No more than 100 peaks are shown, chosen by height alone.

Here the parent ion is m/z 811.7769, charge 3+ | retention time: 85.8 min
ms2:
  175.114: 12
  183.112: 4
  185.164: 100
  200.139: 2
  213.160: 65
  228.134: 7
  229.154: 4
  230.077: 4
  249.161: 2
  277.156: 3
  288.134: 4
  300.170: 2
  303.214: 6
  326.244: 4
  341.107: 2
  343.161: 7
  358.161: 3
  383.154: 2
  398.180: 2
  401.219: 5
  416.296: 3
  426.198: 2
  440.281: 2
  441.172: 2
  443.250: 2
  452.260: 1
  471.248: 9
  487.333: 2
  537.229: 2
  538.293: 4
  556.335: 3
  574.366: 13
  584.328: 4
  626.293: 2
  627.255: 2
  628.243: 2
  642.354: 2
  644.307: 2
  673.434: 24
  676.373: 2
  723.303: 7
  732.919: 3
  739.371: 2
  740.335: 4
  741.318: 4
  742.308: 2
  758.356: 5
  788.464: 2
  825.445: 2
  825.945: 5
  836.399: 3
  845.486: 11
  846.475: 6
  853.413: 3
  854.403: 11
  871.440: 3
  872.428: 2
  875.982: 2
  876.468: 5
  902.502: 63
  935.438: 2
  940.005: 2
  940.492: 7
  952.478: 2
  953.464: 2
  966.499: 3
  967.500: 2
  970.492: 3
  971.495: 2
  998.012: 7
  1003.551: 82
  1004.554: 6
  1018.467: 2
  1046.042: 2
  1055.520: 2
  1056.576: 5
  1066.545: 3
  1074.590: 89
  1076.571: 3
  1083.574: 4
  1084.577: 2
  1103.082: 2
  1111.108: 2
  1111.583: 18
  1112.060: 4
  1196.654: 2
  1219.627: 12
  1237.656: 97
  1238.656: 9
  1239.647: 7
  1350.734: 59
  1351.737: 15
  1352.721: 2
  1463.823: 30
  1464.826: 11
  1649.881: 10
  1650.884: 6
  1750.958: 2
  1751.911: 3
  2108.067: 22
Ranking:
* LVLNDGATWLLYATGGDVSAIKR - secure
Modified residues: none
Calculated mass: 2432.3064 Da
Error: +1.0 ppm
Bonds covered: 19 of 22
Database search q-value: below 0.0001
Protein: glucan endo-1,3-beta-D-glucosidase (SMACR_03868, A0A8S8ZQ42)
Protein positions: 393-415
Species: Sordaria macrospora
Annotated peaks: 185.164 = a2, 200.139 = y3-NH3++, 213.160 = b2, 228.134 = internal LN, 230.077 = internal ND, 249.161 = internal LY-CO, 277.156 = internal LY, 288.134 = internal TW, 300.170 = internal WL, 303.214 = y2, 326.244 = b3, 343.161 = internal LND, 401.219 = internal TWL, 416.296 = y3, 440.281 = b4, 443.250 = y9-NH3++, 487.333 = y4, 538.293 = b5-NH3, 574.366 = y5, 673.434 = y6, 788.464 = y7, 825.445 = y15++, 845.486 = y8, 875.982 = y16++, 902.502 = y9, 940.005 = y18++, 952.478 = b9-H2O, 953.464 = b9-NH3, 970.492 = b9, 971.495 = b9 iso1, 1003.551 = y10, 1004.554 = y10 iso1, 1046.042 = y20-NH3++, 1056.576 = y11-H2O, 1066.545 = b10-NH3, 1074.590 = y11, 1083.574 = b10, 1084.577 = b10 iso1, 1196.654 = b11, 1219.627 = y12-H2O, 1237.656 = y12, 1238.656 = y12 iso1, 1350.734 = y13, 1351.737 = y13 iso1, 1463.823 = y14, 1464.826 = y14 iso1, 1649.881 = y15, 1650.884 = y15 iso1, 1750.958 = y16, 2108.067 = y20

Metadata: Sample: Sordaria macrospora. Sample conditions: strain: R19027 (wild type); genotype: wild type; genome: PRJNA391581; material: mycelium; time: 7 days; medium: BMM liquid medium; method: trypsin digestion, pH 8. Protease for the digest: trypsin.